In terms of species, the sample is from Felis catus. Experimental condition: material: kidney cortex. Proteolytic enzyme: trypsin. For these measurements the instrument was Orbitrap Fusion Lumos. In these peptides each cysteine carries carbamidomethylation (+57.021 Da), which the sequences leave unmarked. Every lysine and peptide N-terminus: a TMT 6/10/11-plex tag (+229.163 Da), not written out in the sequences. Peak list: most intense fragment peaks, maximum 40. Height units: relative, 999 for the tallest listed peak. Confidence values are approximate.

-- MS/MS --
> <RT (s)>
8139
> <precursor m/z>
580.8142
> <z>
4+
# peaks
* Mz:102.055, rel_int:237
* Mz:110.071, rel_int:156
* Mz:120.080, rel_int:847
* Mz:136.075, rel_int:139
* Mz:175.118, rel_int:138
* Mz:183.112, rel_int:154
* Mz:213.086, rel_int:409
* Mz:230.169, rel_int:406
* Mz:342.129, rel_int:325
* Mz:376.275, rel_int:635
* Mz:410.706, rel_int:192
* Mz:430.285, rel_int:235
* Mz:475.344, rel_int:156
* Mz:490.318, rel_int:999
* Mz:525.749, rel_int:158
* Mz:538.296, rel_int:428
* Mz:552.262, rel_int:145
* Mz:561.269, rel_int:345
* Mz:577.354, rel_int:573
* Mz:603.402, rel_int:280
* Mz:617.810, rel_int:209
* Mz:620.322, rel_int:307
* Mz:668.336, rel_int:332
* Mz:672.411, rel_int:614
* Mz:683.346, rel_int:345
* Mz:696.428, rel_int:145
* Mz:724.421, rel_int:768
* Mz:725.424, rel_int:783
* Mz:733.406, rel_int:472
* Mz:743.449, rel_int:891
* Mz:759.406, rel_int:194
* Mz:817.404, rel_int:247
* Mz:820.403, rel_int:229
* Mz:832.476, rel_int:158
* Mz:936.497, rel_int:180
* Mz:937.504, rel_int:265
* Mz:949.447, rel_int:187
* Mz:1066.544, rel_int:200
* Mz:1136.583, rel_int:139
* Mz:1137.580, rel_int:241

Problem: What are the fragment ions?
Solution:
102.055: Imm-E
110.071: Imm-H
175.118: y1
230.169: cleaved tag
410.706: y6++
525.749: y8++
552.262: y9-H2O++
561.269: y9++
617.810: y10++
668.336: y11++
672.411: b4
683.346: y5
743.449: b5
820.403: y6
949.447: y7

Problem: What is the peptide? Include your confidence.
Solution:
  ILSEALETLATEHHELER 98%
Probable second peptide in the scan: SLFFPDEAINK (3+), giving y1 376.275, b2 430.285, y2 490.318, b3 577.354, y3 603.402, b4 724.421, b6 936.497, b8 1136.583